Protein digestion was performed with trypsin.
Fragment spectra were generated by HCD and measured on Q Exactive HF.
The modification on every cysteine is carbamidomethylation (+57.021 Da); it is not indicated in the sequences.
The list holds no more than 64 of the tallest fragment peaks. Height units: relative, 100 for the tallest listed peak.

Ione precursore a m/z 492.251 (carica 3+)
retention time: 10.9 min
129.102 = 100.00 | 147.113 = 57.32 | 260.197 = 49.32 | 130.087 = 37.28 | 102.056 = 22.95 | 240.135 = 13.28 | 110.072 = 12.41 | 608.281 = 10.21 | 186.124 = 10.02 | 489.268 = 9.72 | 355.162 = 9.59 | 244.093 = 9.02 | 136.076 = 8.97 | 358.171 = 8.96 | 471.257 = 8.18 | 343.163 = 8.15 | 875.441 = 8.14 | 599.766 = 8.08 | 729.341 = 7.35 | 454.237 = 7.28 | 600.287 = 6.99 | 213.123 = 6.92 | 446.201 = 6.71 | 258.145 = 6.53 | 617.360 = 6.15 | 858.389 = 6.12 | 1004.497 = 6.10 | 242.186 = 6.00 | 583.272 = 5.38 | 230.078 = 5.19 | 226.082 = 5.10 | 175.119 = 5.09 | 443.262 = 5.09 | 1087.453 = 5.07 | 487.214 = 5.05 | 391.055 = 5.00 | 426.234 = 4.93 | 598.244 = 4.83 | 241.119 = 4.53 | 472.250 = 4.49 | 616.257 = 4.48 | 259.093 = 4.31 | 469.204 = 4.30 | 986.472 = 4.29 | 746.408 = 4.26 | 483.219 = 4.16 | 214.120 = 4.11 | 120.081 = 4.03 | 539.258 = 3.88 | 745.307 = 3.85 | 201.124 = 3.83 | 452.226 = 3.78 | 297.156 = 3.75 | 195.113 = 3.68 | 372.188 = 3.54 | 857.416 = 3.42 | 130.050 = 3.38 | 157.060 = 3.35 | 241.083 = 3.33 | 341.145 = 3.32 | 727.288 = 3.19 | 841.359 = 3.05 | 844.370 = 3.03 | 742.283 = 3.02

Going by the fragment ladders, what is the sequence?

Precursor m/z = 492.251, charge = 3+, neutral mass = 1473.731 Da.

The y ladder begins at 19.018 (water plus a proton) and is read from the C-terminus:
y1 147.113: +128.095 = K
y2 260.197: +113.084 = L/I
y4 489.268: +229.071 = maybe D + N; order not shown
y5 617.360: +128.092 = K
y6 746.408: +129.048 = E
y7 875.441: +129.033 = E
y8 1004.497: +129.056 = E
MH+ - last y ion: 470.24 = a gap that this step does not resolve

b ladder as read from the N-terminus, with a proton (1.007) as the base:
b2 258.145: +257.138 = maybe E + K, or R + T; order not shown
b3 372.188: +114.043 = N
b4 471.257: +99.069 = V
b6 729.341: +258.084 = a mass that would fit E + E
b7 858.389: +129.048 = E
b8 986.472: +128.083 = K

Partial sequence: [257.138]NVEEEK[229.071]LK. L is written for L/I.

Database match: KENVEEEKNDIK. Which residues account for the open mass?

KE weighs 257.138, for the gap of 257.138.
ND weighs 229.070, for the gap of 229.071.
Its calculated mass is 1473.731 Da, and the precursor gives 1473.731.

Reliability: confident, 99%
Identified fragments: Imm-E (102.056) | y(1)-H2O (129.102) | y(1)-NH3 (130.087) | y(1) (147.113) | NV-CO internal (186.124) | NV internal (214.120) | EN-H2O internal (226.082) | ND internal (230.078) | b(2)-H2O (240.135) | EE-H2O internal (241.083) | b(2)-NH3 (241.119) | y(2)-H2O (242.186) | EN internal (244.093) | b(2) (258.145) | EE internal (259.093) | y(2) (260.197) | ENV internal (343.163) | b(3)-NH3 (355.162) | KND internal (358.171) | b(3) (372.188) | a(4) (443.262) | b(4)-NH3 (454.237) | b(4) (471.257) | EKND internal (487.214) | y(4) (489.268) | b(5)-NH3 (583.272) | b(10)-NH3^2+ (599.766) | b(10)^2+ (608.281) | y(5) (617.360) | b(6) (729.341) | y(6) (746.408) | b(7)-NH3 (841.359) | b(7) (858.389) | y(7) (875.441) | b(8) (986.472) | y(8) (1004.497)